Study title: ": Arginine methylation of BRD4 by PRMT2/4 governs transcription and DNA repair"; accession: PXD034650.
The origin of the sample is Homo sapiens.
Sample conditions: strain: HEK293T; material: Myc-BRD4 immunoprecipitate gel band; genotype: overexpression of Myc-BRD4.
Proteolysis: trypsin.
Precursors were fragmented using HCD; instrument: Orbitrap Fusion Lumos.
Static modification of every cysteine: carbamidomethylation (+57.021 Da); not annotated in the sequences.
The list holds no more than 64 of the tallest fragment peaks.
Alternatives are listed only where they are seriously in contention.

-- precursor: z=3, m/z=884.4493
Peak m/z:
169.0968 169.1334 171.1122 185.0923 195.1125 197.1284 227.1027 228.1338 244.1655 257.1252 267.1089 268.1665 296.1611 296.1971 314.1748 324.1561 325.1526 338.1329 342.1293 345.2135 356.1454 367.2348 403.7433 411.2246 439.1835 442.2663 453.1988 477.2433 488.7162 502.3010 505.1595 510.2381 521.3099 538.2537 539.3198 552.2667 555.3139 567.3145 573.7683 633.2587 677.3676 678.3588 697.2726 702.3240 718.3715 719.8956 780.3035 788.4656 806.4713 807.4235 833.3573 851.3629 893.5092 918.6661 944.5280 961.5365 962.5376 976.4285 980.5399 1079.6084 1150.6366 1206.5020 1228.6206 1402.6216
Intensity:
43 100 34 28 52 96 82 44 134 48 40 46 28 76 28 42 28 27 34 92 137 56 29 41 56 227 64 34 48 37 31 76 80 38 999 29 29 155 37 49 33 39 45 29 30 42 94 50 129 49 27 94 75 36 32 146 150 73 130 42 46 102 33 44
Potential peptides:
1) FAKM[+31.9898]PDEPEEPVVAVSSPAVPPPTK	high, 85%
Modifications: dioxidation on M4; Explained intensity: 73%; Bonds covered: 12 of 24; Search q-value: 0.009; From protein: Bromodomain-containing protein 4 (BRD4, O60885); Organism: Homo sapiens; Precursor neutral mass: 2650.326 Da; Stretches of unproven order: F1-M4, P5-E7, P8-E10, P11-V12, P18-V20, P23-K25
Peaks accounted for: internal PA 169.0968, internal PV-28 169.1334, internal VA 171.1122, internal SP 185.0923, internal PP 195.1125, internal PV 197.1284, internal EP 227.1027, internal PAV 268.1665, internal PPT 296.1611, internal PVV 296.1971, internal EPE-18 338.1329, internal PDE 342.1293, y3 345.2135, internal EPE 356.1454, internal PVVA 367.2348, y8^2+ 403.7433, internal PDEP 439.1835, y4 442.2663, internal PEEP 453.1988, internal M[+31.9898]PDE 505.1595, b4 510.2381, y5-18 521.3099, y5 539.3198, internal PEEPV 552.2667, y12-17^2+ 567.3145, internal PDEPEE 697.2726, y8-18 788.4656, y8 806.4713, b7-18 833.3573, b7 851.3629, y9 893.5092, y10-18 962.5376, y10 980.5399, y11 1079.6084, y12 1150.6366, b10 1206.5020, b12 1402.6216